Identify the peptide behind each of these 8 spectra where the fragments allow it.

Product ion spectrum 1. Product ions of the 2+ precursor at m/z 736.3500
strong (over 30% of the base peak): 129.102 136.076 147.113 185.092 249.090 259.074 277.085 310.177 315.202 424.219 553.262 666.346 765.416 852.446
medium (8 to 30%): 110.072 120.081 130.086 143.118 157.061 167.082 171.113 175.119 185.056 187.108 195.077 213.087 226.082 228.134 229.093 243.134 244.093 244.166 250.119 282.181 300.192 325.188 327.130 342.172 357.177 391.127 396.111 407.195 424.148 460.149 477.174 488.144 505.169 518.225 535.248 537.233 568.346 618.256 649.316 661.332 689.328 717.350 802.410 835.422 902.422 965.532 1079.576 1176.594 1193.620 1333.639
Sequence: M[Oxidation]ENNLSVLENYK isolated at M+2
Estimated probability: 90%
Modifications: oxidation on M1
Share of listed intensity explained: 75%
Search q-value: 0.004
Observed mass: 1470.685 Da (M+2 peak)
Peak assignments: [(129.102, "y1-H2O+"), (130.086, "y1-NH3+"), (136.076, "imm(Y)"), (147.113, "y1+"), (187.108, "internal SV"), (213.087, "b2-CH4SO+"), (226.082, "internal EN-H2O"), (228.134, "internal NL"), (229.093, "internal NN"), (243.134, "internal LE"), (244.093, "internal EN"), (249.090, "a2+"), (259.074, "b2-H2O+"), (277.085, "b2+"), (282.181, "internal LSV-H2O"), (300.192, "internal LSV"), (310.177, "y2+"), (327.130, "b3-CH4SO+"), (357.177, "internal LEN"), (391.127, "b3+"), (407.195, "y3-NH3+"), (424.219, "y3+"), (477.174, "a4+"), (488.144, "b4-NH3+"), (505.169, "b4+"), (535.248, "y4-H2O+"), (553.262, "y4+"), (618.256, "b5+"), (649.316, "y5-NH3+"), (666.346, "y5+"), (765.416, "y6+"), (835.422, "y7-NH3+"), (852.446, "y7+"), (965.532, "y8+"), (1079.576, "y9+"), (1176.594, "y10-NH3+"), (1193.620, "y10+")]

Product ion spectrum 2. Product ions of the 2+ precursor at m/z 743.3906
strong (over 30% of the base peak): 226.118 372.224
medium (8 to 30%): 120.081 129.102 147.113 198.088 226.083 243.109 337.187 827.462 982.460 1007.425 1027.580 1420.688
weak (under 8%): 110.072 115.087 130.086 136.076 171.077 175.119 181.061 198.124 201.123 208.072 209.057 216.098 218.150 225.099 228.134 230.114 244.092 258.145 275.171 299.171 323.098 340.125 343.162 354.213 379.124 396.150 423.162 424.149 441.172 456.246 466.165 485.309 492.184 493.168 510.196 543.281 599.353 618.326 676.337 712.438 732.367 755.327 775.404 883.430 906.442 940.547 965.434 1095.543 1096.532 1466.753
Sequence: QNNTSLDLNIPQK isolated at M+1
Estimated probability: 99%
Modifications: none
Share of listed intensity explained: 67%
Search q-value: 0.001
Observed mass: 1484.767 Da (M+1 peak)
Peak assignments: [(129.102, "y1-H2O+"), (130.086, "y1-NH3+"), (147.113, "y1+"), (198.088, "internal NT-H2O"), (198.124, "internal PQ-CO"), (201.123, "internal SL"), (216.098, "internal NT"), (225.099, "b2-H2O+"), (226.083, "b2-NH3+"), (226.118, "internal PQ"), (228.134, "internal LN"), (243.109, "b2+"), (258.145, "y2-NH3+"), (275.171, "y2+"), (340.125, "b3-NH3+"), (343.162, "internal DLN"), (354.213, "y3-H2O+"), (372.224, "y3+"), (441.172, "b4-NH3+"), (456.246, "internal LDLN"), (485.309, "y4+"), (599.353, "y5+"), (712.438, "y6+"), (755.327, "b7-H2O+"), (827.462, "y7+"), (940.547, "y8+"), (982.460, "b9-H2O+"), (1027.580, "y9+"), (1095.543, "b10-H2O+"), (1096.532, "b10-NH3+")]

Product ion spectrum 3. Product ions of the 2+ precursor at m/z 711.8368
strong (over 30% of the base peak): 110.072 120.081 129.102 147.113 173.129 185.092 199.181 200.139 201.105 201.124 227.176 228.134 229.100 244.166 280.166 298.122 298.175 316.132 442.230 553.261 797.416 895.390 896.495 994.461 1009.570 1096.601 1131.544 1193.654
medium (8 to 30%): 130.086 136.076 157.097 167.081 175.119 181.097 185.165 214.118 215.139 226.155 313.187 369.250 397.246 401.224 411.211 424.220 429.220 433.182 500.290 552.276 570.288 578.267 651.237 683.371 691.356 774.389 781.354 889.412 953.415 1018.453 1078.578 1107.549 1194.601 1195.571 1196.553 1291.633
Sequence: MPSLVNIQES[Phospho]PK
Estimated probability: 99%
Modifications: phosphorylation on S10
Mass error: -2.5 ppm
Share of listed intensity explained: 69%
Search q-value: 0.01
Observed mass: 1421.659 Da
Peak assignments: [(129.102, "y1-H2O+"), (130.086, "y1-NH3+"), (147.113, "y1+"), (157.097, "internal PS-CO"), (167.081, "internal PS-H2O"), (173.129, "internal SL-CO"), (185.092, "internal PS"), (200.139, "internal NI-CO"), (201.105, "a2+"), (201.124, "internal SL"), (214.118, "internal VN"), (226.155, "y2-H2O+"), (228.134, "internal NI"), (229.100, "b2+"), (244.166, "y2+"), (280.166, "internal PSL-H2O"), (298.122, "b3-H2O+"), (298.175, "internal PSL"), (313.187, "y3-H3PO4+"), (316.132, "b3+"), (397.246, "internal PSLV"), (401.224, "a4+"), (411.211, "b4-H2O+"), (429.220, "b4+"), (442.230, "y4-H3PO4+"), (570.288, "y5-H3PO4+"), (651.237, "y5-NH3+"), (683.371, "y6-H3PO4+"), (781.354, "y6+"), (797.416, "y7-H3PO4+"), (895.390, "y7+"), (896.495, "y8-H3PO4+"), (994.461, "y8+"), (1009.570, "y9-H3PO4+"), (1096.601, "y10-H3PO4+"), (1107.549, "y9+"), (1193.654, "y11-H3PO4+"), (1291.633, "y11+")]

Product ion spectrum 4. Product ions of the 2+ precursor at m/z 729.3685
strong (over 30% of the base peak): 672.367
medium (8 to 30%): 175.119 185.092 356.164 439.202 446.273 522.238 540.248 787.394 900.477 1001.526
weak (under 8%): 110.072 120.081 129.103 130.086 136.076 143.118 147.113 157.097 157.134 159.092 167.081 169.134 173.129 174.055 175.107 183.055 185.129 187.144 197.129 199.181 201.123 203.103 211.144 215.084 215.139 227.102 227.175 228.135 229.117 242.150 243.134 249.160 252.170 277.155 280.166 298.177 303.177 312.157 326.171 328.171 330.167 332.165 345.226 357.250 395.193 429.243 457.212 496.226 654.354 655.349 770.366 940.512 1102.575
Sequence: C[Pyro-carbamidomethyl]VLTTIDPETGIR
Estimated probability: 70%
Observed mass: 1456.722 Da
Peak assignments: [(175.107, "internal TT-CO"), (175.119, "y1+"), (185.092, "internal TT-H2O"), (187.144, "internal LT-CO"), (197.129, "internal LT-H2O"), (201.123, "internal ID-CO"), (203.103, "internal TT"), (215.084, "a2+"), (215.139, "internal LT"), (227.102, "internal PE"), (229.117, "internal ID"), (312.157, "internal TID-H2O"), (326.171, "internal IDP"), (328.171, "a3+"), (330.167, "internal TID"), (345.226, "y3+"), (356.164, "b3+"), (429.243, "y4-NH3+"), (439.202, "b4-H2O+"), (446.273, "y4+"), (457.212, "b4+"), (540.248, "b5-H2O+"), (654.354, "y6-H2O+"), (672.367, "y6+"), (770.366, "y7-NH3+"), (787.394, "y7+"), (900.477, "y8+"), (1001.526, "y9+"), (1102.575, "y10+")]

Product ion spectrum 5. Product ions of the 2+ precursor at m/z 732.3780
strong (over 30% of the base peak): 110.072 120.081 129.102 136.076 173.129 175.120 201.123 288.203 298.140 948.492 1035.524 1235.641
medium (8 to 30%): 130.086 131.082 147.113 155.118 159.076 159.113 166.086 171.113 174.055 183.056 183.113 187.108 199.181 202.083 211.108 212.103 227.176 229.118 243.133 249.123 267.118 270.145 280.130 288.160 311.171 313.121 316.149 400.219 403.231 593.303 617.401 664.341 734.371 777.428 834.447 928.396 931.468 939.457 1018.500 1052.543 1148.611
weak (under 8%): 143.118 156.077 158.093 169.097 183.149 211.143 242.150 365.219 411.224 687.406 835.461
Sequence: EVSISNGLAW[Trp->Kynurenin]DLR
Estimated probability: 90%
Modifications: oxidation to kynurenine on W10
Mass error: -0.1 ppm
Share of listed intensity explained: 50%
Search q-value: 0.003
Observed mass: 1462.741 Da
Peak assignments: [(143.118, "internal GL-CO"), (158.093, "y1-NH3+"), (159.113, "internal VS-CO"), (169.097, "internal VS-H2O"), (171.113, "internal GL"), (175.120, "y1+"), (187.108, "internal VS"), (201.123, "a2+"), (202.083, "internal SN"), (211.108, "b2-H2O+"), (229.118, "b2+"), (242.150, "internal GLA"), (288.160, "a3+"), (288.203, "y2+"), (298.140, "b3-H2O+"), (316.149, "b3+"), (403.231, "y3+"), (411.224, "b4-H2O+"), (593.303, "y4+"), (664.341, "y5+"), (777.428, "y6+"), (834.447, "y7+"), (931.468, "y8-NH3+"), (948.492, "y8+"), (1018.500, "y9-NH3+"), (1035.524, "y9+"), (1148.611, "y10+"), (1235.641, "y11+")]

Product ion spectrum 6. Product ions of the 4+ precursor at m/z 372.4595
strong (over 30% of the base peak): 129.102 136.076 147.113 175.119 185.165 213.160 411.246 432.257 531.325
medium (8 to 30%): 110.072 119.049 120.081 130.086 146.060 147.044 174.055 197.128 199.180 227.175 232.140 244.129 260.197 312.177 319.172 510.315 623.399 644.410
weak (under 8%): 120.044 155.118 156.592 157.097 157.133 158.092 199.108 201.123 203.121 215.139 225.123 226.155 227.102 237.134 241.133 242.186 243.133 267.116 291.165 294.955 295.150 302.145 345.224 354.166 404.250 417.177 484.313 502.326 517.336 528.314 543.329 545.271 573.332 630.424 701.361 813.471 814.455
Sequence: YGVKPEW[Trp->Kynurenin]LVVHR
Estimated probability: 90%
Modifications: oxidation to kynurenine on W7
Mass error: -0.2 ppm
Share of listed intensity explained: 27%
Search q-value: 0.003
Observed mass: 1485.809 Da
Peak assignments: [(110.072, "imm(H)"), (136.076, "imm(Y)"), (156.592, "y2++"), (158.092, "y1-NH3+"), (175.119, "y1+"), (295.150, "y2-NH3+"), (312.177, "y2+"), (411.246, "y3+"), (417.177, "internal PEW[Trp->Kynurenin]"), (510.315, "y4+"), (545.271, "internal KPEW[Trp->Kynurenin]"), (623.399, "y5+"), (813.471, "y6+")]

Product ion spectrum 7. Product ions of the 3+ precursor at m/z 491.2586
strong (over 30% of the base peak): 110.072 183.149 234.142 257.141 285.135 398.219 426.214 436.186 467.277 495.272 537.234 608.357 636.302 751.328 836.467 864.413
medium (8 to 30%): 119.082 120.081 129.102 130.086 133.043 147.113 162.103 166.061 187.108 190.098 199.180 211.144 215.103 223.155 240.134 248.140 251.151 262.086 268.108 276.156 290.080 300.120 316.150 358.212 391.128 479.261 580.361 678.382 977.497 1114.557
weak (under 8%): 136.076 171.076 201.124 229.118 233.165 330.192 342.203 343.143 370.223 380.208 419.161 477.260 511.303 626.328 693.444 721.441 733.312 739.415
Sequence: PLFHILDVTC[Carbamidomethyl]EK
Estimated probability: 99%
Modifications: carbamidomethylation on C10
Mass error: -0.1 ppm
Share of listed intensity explained: 85%
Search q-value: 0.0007
Observed mass: 1470.754 Da
Peak assignments: [(110.072, "imm(H)"), (120.081, "imm(F)"), (129.102, "y1-H2O+"), (130.086, "y1-NH3+"), (133.043, "imm(C(cam))"), (147.113, "y1+"), (183.149, "a2+"), (187.108, "internal DV-CO"), (201.124, "internal VT"), (211.144, "b2+"), (215.103, "internal DV"), (223.155, "internal HI-CO"), (229.118, "internal LD"), (248.140, "b4++"), (251.151, "internal HI"), (257.141, "internal FH-CO"), (262.086, "internal TC[Carbamidomethyl]"), (276.156, "y2+"), (285.135, "internal FH"), (290.080, "internal C[Carbamidomethyl]E"), (316.150, "internal DVT"), (342.203, "internal ILD"), (358.212, "b3+"), (391.128, "internal TC[Carbamidomethyl]E"), (398.219, "internal LFH"), (419.161, "y3-NH3+"), (436.186, "y3+"), (467.277, "a4+"), (477.260, "b4-H2O+"), (479.261, "internal HILD"), (495.272, "b4+"), (511.303, "internal LFHI"), (537.234, "y4+"), (580.361, "a5+"), (608.357, "b5+"), (636.302, "y5+"), (693.444, "a6+"), (721.441, "b6+"), (733.312, "y6-H2O+"), (751.328, "y6+"), (836.467, "b7+"), (864.413, "y7+"), (977.497, "y8+"), (1114.557, "y9+")]

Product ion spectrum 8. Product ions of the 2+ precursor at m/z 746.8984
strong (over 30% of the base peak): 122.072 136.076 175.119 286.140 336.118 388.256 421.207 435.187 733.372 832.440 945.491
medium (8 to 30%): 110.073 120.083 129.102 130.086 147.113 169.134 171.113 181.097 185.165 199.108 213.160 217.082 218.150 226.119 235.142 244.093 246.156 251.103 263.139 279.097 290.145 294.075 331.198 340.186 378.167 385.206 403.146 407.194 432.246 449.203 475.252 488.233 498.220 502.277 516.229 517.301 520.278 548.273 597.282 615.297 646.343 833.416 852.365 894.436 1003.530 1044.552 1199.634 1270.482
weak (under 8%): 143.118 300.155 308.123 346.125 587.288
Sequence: IGDYVIVSEEGIAK
Estimated probability: 99%
Modifications: none
Mass error: +0.1 ppm
Share of listed intensity explained: 49%
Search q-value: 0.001
Observed mass: 1491.782 Da
Peak assignments: [(129.102, "y1-H2O+"), (130.086, "y1-NH3+"), (136.076, "imm(Y)"), (143.118, "a2+"), (147.113, "y1+"), (171.113, "b2+"), (218.150, "y2+"), (286.140, "b3+"), (300.155, "internal EGI"), (336.118, "internal GDY"), (346.125, "internal SEE"), (378.167, "internal DYV"), (388.256, "y4+"), (403.146, "internal SEEG"), (421.207, "a4+"), (435.187, "internal GDYV"), (449.203, "b4+"), (517.301, "y5+"), (520.278, "a5+"), (548.273, "b5+"), (646.343, "y6+"), (733.372, "y7+"), (832.440, "y8+")]

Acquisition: The study covers Spodoptera frugiperda and Trichoplusia ni. Protease: trypsin. Fragment m/z values are singly charged equivalents where a charge could be assigned, and as recorded otherwise.